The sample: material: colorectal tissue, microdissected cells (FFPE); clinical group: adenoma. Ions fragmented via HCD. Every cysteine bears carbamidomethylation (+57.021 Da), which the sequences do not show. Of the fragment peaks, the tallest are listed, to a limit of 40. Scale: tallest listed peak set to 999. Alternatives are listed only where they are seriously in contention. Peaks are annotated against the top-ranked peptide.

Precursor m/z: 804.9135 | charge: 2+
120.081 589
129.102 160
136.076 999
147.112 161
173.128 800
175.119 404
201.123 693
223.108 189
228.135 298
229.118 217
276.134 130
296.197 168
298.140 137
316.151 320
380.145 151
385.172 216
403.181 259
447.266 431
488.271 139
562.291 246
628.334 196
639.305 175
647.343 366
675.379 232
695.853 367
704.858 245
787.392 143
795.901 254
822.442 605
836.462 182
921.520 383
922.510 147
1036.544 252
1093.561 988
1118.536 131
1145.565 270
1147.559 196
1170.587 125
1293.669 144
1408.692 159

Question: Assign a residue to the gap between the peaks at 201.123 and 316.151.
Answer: Taking the difference yields 115.028, in agreement with aspartate (D), residue mass 115.027.

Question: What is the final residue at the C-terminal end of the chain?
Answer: K, that is, lysine.

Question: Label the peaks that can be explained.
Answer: y1+ at 147.11, y4+ at 447.27, y5+ at 562.29, y6+ at 675.38, y7+ at 822.44, y8+ at 921.52, y9+ at 1036.54, y10+ at 1093.56, y12+ at 1293.67, y12++ at 647.34, y13+ at 1408.69, y13++ at 704.86, b2+ at 201.12, b3+ at 316.15, b4+ at 403.18, b8+ at 787.39, y1-H2O+ at 129.10, y13-H2O++ at 695.85, b3-H2O+ at 298.14, b4-H2O+ at 385.17, a2+ at 173.13, parent-H2O++ at 795.90, int LD at 229.12, imm(F) at 120.08

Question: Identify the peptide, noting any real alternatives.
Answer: SLDSLGDVFLDSGRK
Assignment confidence: firm

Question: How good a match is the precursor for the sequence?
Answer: Theoretical m/z = 804.9150, thus error = -1.9 ppm.